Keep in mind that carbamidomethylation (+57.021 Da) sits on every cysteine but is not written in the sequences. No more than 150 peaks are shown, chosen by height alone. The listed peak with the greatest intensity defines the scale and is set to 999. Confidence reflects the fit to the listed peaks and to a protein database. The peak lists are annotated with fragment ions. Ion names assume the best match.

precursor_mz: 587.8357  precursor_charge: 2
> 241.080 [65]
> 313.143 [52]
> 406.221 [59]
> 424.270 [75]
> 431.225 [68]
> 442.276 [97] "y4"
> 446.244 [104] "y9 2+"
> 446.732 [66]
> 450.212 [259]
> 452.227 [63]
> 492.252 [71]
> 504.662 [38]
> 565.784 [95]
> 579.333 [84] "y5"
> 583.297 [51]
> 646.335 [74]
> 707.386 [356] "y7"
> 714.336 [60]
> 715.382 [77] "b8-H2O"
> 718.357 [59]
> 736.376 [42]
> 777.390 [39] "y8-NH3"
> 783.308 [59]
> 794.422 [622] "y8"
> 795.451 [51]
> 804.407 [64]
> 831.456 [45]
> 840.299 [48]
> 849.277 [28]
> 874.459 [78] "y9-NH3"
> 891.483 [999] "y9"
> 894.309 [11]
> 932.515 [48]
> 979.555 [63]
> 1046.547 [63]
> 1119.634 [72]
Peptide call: AVIPSGAHPVAR
Match confidence: strong, 90%
Mods: none
Precursor error: -4.2 ppm
Share of listed intensity explained: 58%
Source protein: EKC/KEOPS complex subunit Lage3 (Lage3, Q9CR70)
Location: 31-42
Species: Mus musculus
Neutral mass: 1173.657 Da

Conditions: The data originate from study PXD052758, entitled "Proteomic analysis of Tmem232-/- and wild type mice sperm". The sample was taken from Mus musculus. Recorded for this sample: material: sperm from caudal epididymis; time: 8 weeks old; multiplexed genotypes: Tmem232 knockout and wild type. Protease: trypsin. Measurements were performed with timsTOF Pro as the instrument. The software merged each recognised isotope cluster into one peak at charge 1.